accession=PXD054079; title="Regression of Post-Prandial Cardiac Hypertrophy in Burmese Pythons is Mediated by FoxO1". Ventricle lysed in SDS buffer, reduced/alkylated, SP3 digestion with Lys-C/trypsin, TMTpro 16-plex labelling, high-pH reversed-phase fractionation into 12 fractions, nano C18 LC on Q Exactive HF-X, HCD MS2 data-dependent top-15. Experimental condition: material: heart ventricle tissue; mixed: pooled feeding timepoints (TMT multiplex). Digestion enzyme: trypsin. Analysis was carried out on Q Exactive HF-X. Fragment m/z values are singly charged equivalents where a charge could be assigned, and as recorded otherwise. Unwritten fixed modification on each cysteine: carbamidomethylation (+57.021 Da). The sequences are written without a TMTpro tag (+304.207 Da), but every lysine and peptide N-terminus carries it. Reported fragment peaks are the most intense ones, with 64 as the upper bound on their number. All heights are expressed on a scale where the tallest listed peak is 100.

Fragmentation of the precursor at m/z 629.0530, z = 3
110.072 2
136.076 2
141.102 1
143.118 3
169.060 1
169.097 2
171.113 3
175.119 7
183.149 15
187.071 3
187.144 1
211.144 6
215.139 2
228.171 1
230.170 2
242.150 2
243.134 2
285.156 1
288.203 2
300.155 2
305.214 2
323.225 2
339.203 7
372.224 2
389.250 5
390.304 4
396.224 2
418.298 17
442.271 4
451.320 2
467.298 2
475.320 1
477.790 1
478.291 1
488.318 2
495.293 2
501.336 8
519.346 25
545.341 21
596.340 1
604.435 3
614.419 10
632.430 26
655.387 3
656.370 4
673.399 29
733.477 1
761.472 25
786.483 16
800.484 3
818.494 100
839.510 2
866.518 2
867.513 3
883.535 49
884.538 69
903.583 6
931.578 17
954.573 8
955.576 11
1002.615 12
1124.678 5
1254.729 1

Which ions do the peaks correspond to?
175.119 [y_1]; 288.203 [y_2]; 389.250 [y_3]; 488.318 [y_4]; 545.341 [y_5]; 673.399 [y_6]; 786.483 [y_7]; 883.535 [y_8]; 442.271 [y_8^2+]; 954.573 [y_9]; 477.790 [y_9^2+]; 1124.678 [y_11]; 418.298 [b_1]; 519.346 [b_2]; 632.430 [b_3]; 761.472 [b_4]; 818.494 [b_5]; 931.578 [b_6]; 1002.615 [b_7]; 372.224 [y_3-17]; 655.387 [y_6-18]; 656.370 [y_6-17]; 501.336 [b_2-18]; 614.419 [b_3-18]; 800.484 [b_5-18]; 390.304 [a_1]; 604.435 [a_3]; 733.477 [a_4]; 903.583 [a_6]; 141.102 [int(AP-28)]; 143.118 [int(GL-28)]; 169.060 [int(EG-18)]; 169.097 [int(AP)]; 171.113 [int(GL)]; 183.149 [int(PL-28)]; 187.071 [int(EG)]; 187.144 [int(TI-28)]; 211.144 [int(PL)]; 215.139 [int(TI)]; 242.150 [int(LQ)]; 243.134 [int(IE)]; 285.156 [int(QGV)]; 300.155 [int(IEG)]; 339.203 [int(PLQ)]; 396.224 [int(PLQG)]; 495.293 [int(PLQGV)]; 596.340 [int(PLQGVT)]; 305.214 [tag ion]

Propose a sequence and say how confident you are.
ITIEGLAPLQGVTLR - firm

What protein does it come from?
Acyl-coenzyme A amino acid N-acyltransferase 2 (LOC103064477, A0A9F5N2Y5), residues 55 to 69.

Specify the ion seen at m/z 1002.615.
mz=1002.615; ion=b_7; description=the first 7 residues (ITIEGLA), charge 1+